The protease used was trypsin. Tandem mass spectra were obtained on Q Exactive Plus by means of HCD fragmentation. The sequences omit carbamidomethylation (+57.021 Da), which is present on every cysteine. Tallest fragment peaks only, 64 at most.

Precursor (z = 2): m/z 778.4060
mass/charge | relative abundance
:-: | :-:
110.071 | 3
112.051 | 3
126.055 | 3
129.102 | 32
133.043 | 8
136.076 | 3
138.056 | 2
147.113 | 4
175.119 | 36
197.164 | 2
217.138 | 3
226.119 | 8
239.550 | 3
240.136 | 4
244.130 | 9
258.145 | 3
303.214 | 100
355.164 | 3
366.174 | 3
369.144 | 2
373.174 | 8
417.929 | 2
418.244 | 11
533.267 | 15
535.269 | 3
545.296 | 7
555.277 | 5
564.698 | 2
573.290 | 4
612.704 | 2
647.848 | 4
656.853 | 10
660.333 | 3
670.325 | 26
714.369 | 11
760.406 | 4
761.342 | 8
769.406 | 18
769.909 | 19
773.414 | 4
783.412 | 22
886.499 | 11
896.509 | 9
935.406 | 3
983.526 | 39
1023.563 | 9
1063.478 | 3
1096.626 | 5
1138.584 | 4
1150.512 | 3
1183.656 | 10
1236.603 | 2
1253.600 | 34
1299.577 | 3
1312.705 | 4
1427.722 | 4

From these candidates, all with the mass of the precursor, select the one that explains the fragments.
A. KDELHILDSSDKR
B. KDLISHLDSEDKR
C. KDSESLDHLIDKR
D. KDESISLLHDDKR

D

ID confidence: 0.99
Fragment matches:
303.214	y2
983.526	y8
175.119	y1
1253.600	b11
670.325	y5
783.412	y6
769.909	prec-NH3++
769.406	prec-H2O++
533.267	y4
886.499	b8
714.369	y12++
418.244	y3
1183.656	y10
656.853	y11++
244.130	b2
896.509	y7
1023.563	b9
373.174	b3
226.119	b2-H2O
545.296	a5
555.277	b5-H2O
1096.626	y9
1427.722	y12
773.414	b7
1138.584	b10
647.848	y11-H2O++
1312.705	y11
573.290	b5
355.164	b3-H2O
660.333	b6
110.071	imm H
1236.603	b11-NH3